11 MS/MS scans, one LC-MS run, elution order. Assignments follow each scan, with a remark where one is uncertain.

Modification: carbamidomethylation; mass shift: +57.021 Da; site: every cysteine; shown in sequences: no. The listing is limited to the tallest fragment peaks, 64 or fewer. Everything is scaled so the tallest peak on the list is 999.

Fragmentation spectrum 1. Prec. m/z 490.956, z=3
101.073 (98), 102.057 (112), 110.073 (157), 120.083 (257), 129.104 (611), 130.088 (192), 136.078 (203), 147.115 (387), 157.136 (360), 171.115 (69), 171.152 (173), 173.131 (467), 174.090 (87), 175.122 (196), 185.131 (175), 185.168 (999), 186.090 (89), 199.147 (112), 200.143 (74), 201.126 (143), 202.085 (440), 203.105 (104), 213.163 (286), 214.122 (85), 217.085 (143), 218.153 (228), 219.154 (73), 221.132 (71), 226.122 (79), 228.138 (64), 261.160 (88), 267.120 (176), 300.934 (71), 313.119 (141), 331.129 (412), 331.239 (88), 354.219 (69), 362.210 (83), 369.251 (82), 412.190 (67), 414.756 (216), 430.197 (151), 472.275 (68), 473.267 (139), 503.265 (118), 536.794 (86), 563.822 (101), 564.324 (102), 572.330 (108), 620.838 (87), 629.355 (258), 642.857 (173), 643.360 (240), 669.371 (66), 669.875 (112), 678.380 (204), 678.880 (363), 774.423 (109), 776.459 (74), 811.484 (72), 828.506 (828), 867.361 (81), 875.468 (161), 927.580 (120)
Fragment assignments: 147.115 [y1 +K], 261.160 [y2 +N], 362.210 [y3 +T], 828.506 [y7], 414.756 [y7++], 927.580 [y8 +V], 572.330 [y10++ +SE], 629.355 [y11++ +N], 678.880 [y12++ +V], 213.163 [b2 +IV], 129.104 [y1-H2O], 130.088 [y1-NH3], 811.484 [y7-NH3], 563.822 [y10-NH3++], 620.838 [y11-NH3++], 669.875 [y12-H2O++], 185.168 [a2], 313.119 [int(NSE-H2O)], 331.129 [int(NSE)], 354.219 [int(PQK)], 430.197 [int(VNSE)], 101.073 [Imm-Q], 102.057 [Imm-E], 564.324 [y10-NH3++ isotope]
Candidates:
* IVNSEVPQKLTNK as its M+1 isotope	99%

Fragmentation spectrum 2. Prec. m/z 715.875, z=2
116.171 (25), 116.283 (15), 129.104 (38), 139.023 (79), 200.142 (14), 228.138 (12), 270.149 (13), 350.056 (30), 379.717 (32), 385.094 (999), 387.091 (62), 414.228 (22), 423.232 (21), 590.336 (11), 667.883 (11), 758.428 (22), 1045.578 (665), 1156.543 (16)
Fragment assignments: none made
Candidates: no confident match

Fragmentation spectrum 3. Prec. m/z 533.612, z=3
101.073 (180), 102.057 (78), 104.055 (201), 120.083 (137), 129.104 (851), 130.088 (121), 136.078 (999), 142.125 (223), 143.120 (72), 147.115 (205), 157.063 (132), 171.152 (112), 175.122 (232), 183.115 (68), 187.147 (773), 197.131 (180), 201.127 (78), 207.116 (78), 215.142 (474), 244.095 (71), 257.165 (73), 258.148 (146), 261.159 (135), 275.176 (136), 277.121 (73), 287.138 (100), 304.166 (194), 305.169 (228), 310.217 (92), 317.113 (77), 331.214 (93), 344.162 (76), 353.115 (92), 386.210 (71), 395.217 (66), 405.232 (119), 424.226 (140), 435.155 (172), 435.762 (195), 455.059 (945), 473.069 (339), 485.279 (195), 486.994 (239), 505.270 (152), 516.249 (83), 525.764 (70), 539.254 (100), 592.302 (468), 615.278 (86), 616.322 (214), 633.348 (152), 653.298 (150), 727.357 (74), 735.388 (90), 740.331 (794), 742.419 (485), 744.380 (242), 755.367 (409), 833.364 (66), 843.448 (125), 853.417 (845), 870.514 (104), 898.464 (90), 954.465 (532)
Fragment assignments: 147.115 [y1 +K], 275.176 [y2 +Q], 505.270 [y4 +TE], 592.302 [y5 +S], 755.367 [y6 +Y], 485.279 [b4], 616.322 [b5 +M], 744.380 [b6 +Q], 843.448 [b7 +V], 129.104 [y1-H2O], 130.088 [y1-NH3], 257.165 [y2-H2O], 258.148 [y2-NH3], 386.210 [y3-H2O], 727.357 [b6-NH3], 101.073 [Imm-Q], 102.057 [Imm-E], 104.055 [Imm-M], 136.078 [Imm-Y]
Candidates:
* KINEMQVYSTEQK as its M+1 isotope	99%

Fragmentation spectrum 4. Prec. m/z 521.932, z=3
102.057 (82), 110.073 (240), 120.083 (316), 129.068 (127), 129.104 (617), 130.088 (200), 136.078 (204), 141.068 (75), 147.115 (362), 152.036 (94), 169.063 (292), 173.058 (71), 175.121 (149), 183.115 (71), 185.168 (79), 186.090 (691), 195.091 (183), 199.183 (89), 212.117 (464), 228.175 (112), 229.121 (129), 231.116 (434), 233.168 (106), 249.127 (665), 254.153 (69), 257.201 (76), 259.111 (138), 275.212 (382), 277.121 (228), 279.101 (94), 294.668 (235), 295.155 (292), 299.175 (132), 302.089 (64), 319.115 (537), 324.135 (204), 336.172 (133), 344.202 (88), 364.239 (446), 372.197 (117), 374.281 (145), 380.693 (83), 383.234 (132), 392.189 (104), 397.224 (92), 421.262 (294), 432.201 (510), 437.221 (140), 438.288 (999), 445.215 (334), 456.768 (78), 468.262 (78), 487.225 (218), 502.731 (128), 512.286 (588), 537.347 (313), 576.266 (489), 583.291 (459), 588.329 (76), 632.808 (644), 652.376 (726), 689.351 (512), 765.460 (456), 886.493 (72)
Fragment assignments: 175.121 [y1 +R], 588.329 [y4 +QRE], 294.668 [y4++], 380.693 [y6++ +GD], 445.215 [y7++ +E], 502.731 [y8++ +D], 576.266 [y9++ +F], 632.808 [y10++ +L], 689.351 [y11++ +I], 186.090 [b2 +GQ], 299.175 [b3 +I], 169.063 [b2-NH3], 102.057 [Imm-E], 120.083 [Imm-F]
Candidates:
* GQILFDEGDQRER as its M+1 isotope	99%

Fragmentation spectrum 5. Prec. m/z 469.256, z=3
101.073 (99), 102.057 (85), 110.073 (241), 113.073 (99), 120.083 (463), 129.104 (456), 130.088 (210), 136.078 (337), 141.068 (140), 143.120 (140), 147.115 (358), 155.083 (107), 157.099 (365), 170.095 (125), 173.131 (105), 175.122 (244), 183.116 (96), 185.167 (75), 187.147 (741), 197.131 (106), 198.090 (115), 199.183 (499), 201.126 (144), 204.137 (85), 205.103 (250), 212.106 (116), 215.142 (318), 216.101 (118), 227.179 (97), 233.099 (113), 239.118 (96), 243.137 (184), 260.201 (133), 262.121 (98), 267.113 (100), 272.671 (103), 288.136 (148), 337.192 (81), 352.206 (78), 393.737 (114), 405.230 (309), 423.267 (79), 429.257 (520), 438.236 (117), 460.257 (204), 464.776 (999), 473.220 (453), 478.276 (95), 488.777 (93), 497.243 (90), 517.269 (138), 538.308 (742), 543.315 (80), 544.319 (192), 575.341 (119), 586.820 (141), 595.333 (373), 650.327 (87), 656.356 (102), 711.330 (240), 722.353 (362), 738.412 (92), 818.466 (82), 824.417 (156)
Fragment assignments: 175.122 [y1 +R], 272.671 [y4++ +NVR], 337.192 [y5++ +E], 393.737 [y6++ +I], 429.257 [y7++ +A], 464.776 [y8++ +A], 538.308 [y9++ +F], 595.333 [y10++ +N], 216.101 [b3 +GGT], 656.356 [y5-NH3], 586.820 [y10-NH3++], 198.090 [b3-H2O], 102.057 [Imm-E], 120.083 [Imm-F]
Candidates:
* GGTNFAAIENVRR as its M+1 isotope	99%

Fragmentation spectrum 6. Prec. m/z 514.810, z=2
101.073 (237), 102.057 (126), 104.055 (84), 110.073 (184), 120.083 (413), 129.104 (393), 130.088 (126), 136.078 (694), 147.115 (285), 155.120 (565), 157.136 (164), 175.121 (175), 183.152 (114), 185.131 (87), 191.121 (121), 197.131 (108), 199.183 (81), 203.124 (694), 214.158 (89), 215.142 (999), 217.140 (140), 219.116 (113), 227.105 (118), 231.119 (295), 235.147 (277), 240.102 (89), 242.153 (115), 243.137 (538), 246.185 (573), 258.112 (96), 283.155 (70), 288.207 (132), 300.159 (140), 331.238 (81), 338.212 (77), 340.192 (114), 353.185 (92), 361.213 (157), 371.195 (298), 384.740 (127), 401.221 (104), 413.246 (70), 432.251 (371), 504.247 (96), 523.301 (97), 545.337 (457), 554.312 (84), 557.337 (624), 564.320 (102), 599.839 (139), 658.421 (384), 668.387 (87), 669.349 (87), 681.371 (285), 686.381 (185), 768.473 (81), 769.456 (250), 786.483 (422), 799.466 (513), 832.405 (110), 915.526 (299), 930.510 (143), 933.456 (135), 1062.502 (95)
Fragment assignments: 147.115 [y1 +K], 246.185 [y2 +V], 361.213 [y3 +D], 432.251 [y4 +A], 545.337 [y5 +I], 658.421 [y6 +I], 786.483 [y7 +Q], 915.526 [y8 +E], 243.137 [b2 +IE], 371.195 [b3 +Q], 129.104 [y1-H2O], 130.088 [y1-NH3], 768.473 [y7-H2O], 769.456 [y7-NH3], 384.740 [y7-H2O++], 353.185 [b3-H2O], 215.142 [a2], 300.159 [int(IAD)], 413.246 [int(IIAD)], 101.073 [Imm-Q], 102.057 [Imm-E]
Candidates:
* IEQIIADVK	99%

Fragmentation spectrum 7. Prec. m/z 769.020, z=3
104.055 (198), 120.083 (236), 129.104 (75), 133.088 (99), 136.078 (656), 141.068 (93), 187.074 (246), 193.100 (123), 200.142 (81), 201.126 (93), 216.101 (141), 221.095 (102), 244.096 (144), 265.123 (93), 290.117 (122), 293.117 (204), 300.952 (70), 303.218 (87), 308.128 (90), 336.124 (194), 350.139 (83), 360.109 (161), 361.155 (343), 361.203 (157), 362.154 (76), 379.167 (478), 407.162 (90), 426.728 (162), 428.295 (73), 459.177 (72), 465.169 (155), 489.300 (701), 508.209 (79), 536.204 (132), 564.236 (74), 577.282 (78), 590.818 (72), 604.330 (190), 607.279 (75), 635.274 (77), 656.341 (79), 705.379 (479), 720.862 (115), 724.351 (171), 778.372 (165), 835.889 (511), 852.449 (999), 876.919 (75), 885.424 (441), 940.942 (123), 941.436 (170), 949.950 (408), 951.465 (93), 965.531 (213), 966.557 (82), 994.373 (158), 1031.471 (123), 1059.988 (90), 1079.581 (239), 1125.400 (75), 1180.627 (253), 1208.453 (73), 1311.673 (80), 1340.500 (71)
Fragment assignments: 303.218 [y2 +RK], 489.300 [y3 +W], 604.330 [y4 +D], 705.379 [y5 +T], 852.449 [y6 +F], 426.728 [y6++], 965.531 [y7 +I], 1079.581 [y8 +N], 1180.627 [y9 +T], 590.818 [y9++], 1311.673 [y10 +M], 656.341 [y10++], 720.862 [y11++ +E], 778.372 [y12++ +D], 835.889 [y13++ +D], 885.424 [y14++ +V], 949.950 [y15++ +E], 1031.471 [y16++ +Y], 1059.988 [y17++ +G], 187.074 [b2 +AN(+0.98)], 244.096 [b3 +G], 407.162 [b4 +Y], 536.204 [b5 +E], 635.274 [b6 +V], 994.373 [b9 +DDE], 1340.500 [b12 +MTN], 129.104 [y1-H2O], 876.919 [y14-NH3++], 940.942 [y15-H2O++], 941.436 [y15-NH3++], 1208.453 [b11-H2O], 216.101 [a3], 379.167 [a4], 508.209 [a5], 607.279 [a6], 193.100 [int(GY-CO)], 221.095 [int(GY)], 265.123 [int(YE-CO)], 293.117 [int(YE)], 336.124 [int(N(+0.98)GY)], 350.139 [int(GYE)], 360.109 [int(DDE)], 459.177 [int(EVDD)], 465.169 [int(N(+0.98)GYE)], 104.055 [Imm-M], 120.083 [Imm-F], 136.078 [Imm-Y]
Candidates:
* AN(+0.98)GYEVDDEMTNIFTDWRK	98%

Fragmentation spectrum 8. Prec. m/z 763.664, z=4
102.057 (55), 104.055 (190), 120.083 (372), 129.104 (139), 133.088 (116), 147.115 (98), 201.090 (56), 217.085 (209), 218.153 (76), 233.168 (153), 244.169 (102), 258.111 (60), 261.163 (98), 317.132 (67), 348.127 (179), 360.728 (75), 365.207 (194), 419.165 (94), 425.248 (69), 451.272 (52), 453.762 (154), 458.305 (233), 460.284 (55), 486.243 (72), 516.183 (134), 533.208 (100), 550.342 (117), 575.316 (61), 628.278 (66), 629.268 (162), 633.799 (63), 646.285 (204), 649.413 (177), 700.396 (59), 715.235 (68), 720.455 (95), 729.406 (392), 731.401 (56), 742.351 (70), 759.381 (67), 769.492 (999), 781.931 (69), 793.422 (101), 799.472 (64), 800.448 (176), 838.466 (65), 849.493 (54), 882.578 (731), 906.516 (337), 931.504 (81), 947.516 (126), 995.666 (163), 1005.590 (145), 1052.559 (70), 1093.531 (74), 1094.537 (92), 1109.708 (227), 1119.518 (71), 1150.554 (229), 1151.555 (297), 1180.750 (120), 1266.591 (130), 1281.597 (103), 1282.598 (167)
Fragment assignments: 147.115 [y1 +K], 244.169 [y2 +P], 729.406 [y7], 365.207 [y7++], 800.448 [y8 +A], 947.516 [y9 +F], 700.396 [b6], 799.472 [b7 +V], 781.931 [b13++], 838.466 [b14++ +I], 931.504 [b16++ +AD], 1052.559 [b18++ +NQ], 129.104 [y1-H2O], 486.243 [int(PGSML)], 102.057 [Imm-E], 104.055 [Imm-M], 120.083 [Imm-F]
Candidates:
* KLEEVTVTELKEYIADNQFAPGSMLPK as its M+1 isotope	90%

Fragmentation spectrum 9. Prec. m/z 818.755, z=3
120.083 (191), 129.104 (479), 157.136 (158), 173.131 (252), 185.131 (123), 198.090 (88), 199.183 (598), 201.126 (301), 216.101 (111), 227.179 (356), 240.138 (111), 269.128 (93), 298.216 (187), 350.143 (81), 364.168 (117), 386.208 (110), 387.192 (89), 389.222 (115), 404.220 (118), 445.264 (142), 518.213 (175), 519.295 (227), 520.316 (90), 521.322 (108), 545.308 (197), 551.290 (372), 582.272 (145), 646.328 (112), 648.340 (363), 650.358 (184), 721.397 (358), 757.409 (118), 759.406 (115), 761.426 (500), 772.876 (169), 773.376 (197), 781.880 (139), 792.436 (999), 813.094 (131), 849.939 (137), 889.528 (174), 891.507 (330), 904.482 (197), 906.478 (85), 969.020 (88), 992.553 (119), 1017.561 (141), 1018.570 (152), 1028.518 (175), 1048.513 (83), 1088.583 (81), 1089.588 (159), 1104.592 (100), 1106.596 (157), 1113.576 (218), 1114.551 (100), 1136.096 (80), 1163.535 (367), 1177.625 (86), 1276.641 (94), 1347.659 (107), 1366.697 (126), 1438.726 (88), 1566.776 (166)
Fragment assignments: 404.220 [y3 +QEK], 551.290 [y4 +F], 650.358 [y5 +V], 721.397 [y6 +A], 792.436 [y7 +A], 891.507 [y8 +V], 992.553 [y9 +T], 1106.596 [y10 +N], 1177.625 [y11 +A], 201.126 [b2 +VT], 518.213 [b5 +DSD], 1048.513 [b10], 1163.535 [b11 +D], 582.272 [b11++], 1347.659 [b13 +IA], 781.880 [b15++ +NT], 129.104 [y1-H2O], 386.208 [y3-H2O], 387.192 [y3-NH3], 1088.583 [y10-H2O], 772.876 [b15-H2O++], 173.131 [a2], 157.136 [int(IA-CO)], 185.131 [int(IA)], 198.090 [int(NT-H2O)], 216.101 [int(NT)], 389.222 [int(PYK)], 646.328 [int(PYKAAD)], 120.083 [Imm-F], 773.376 [b15-H2O++ isotope], 1089.588 [y10-H2O isotope]
Candidates:
* VTDSDPYKAADIANTVAAVFQEK as its M+1 isotope	99%

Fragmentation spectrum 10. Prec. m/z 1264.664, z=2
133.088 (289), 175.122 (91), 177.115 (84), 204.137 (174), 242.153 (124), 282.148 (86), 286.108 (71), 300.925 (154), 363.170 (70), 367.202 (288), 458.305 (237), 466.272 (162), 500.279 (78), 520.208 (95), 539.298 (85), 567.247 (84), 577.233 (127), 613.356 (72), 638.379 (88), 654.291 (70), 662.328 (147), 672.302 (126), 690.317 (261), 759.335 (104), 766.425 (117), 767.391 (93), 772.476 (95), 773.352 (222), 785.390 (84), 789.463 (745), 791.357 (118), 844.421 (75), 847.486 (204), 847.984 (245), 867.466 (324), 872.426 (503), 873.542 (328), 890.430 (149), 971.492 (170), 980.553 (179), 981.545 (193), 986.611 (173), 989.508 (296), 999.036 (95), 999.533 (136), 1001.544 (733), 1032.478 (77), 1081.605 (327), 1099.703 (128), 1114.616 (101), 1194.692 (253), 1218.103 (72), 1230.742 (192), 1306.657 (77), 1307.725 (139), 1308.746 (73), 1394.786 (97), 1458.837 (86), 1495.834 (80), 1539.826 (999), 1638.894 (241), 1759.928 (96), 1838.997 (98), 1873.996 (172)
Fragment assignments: 458.305 [y4], 789.463 [y7 +PSF], 1001.544 [y9 +PD], 1114.616 [y10 +I], 1539.826 [y14], 1638.894 [y15 +V], 1838.997 [y17 +TV], 520.208 [b5], 577.233 [b6 +G], 690.317 [b7 +I], 791.357 [b8 +T], 890.430 [b9 +V], 989.508 [b10 +V], 672.302 [b7-H2O], 773.352 [b8-H2O], 872.426 [b9-H2O], 971.492 [b10-H2O]
Candidates:
* N(+0.98)AGFEGITVVPEQAIPDPSFPTIK	90%

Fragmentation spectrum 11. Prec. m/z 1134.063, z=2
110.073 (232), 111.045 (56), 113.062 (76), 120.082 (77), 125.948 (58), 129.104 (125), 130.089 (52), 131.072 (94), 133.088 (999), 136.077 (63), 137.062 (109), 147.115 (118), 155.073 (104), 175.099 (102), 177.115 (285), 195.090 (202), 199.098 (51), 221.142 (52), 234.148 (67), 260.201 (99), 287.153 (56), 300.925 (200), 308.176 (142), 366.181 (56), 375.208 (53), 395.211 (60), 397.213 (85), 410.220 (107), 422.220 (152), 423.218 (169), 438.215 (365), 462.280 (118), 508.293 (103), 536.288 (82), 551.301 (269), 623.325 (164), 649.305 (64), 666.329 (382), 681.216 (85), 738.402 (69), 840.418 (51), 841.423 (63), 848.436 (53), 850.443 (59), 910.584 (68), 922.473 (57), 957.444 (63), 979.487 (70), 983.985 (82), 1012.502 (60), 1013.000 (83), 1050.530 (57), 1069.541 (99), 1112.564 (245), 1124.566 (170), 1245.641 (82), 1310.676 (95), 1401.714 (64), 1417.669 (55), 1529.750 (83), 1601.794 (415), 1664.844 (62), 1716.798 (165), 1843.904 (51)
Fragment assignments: 147.115 [y1 +K], 260.201 [y2 +L], 462.280 [y4 +AM], 738.402 [y6 +FE], 1245.641 [y11], 623.325 [y11++], 1601.794 [y15], 983.985 [y18++ +HID], 1012.502 [y19++ +G], 438.215 [b4], 551.301 [b5 +I], 666.329 [b6 +D], 129.104 [y1-H2O], 130.089 [y1-NH3], 410.220 [a4], 308.176 [int(IGH)], 366.181 [int(HID)], 110.073 [Imm-H], 120.082 [Imm-F], 136.077 [Imm-Y], 1013.000 [y19++ isotope]
Candidates:
* (+43.01)-SIGHIDPGAMSSGYLFEAMLK	35%

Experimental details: Recorded for this sample: material: bacterial cells; medium: meat simulation medium; time: exponential growth phase. Enzyme used for proteolysis: trypsin. Fragmentation by HCD; spectra measured on Q Exactive HF-X.